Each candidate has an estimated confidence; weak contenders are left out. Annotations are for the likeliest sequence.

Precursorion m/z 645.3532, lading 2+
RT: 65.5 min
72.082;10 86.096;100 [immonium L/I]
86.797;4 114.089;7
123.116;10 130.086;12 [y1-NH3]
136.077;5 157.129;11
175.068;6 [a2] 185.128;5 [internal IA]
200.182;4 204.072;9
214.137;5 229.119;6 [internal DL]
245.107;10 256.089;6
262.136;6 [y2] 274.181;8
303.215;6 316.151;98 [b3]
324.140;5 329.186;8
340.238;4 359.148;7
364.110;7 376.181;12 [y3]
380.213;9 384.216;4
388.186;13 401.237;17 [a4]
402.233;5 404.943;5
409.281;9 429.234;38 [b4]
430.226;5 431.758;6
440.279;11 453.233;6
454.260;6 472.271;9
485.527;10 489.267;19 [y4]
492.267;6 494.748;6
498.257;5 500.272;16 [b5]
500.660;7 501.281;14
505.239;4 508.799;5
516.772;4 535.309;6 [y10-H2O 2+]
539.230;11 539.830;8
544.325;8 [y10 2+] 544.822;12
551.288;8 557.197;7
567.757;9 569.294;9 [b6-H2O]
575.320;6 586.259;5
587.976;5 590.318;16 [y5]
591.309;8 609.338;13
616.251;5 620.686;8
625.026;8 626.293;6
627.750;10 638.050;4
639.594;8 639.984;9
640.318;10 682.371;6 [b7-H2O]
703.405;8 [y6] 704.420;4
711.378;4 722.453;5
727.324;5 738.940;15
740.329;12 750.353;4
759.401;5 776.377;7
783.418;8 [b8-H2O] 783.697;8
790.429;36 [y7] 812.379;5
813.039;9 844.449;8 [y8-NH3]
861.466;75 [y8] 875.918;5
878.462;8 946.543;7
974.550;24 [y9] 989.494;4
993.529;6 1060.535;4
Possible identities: {"SDLIASLTLNDK": "confident"}
Modifications: none
Molecular formula: C55H96N14O21
Theoretical neutral mass: 1288.6874 Da
Error: +3.4 ppm
Cleavages seen: 9 of 11
Neutral mass: 1288.692 Da
Stretches of unproven order: S1-D2, D11-K12

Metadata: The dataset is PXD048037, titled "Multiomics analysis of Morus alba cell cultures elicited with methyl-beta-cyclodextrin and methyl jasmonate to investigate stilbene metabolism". The sample analysed here came from Morus alba. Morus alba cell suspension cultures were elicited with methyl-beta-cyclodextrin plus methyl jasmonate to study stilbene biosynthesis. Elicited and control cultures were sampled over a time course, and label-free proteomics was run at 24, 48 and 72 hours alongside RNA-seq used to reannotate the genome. Recorded for this sample: material: suspension culture cells; extract: total protein, phenol extraction, tryptic digest; time: 48 h. The peptides come from proteins digested with trypsin. The instrument was 6550 iFunnel Q-TOF LC/MS, and the fragmentation method was CID.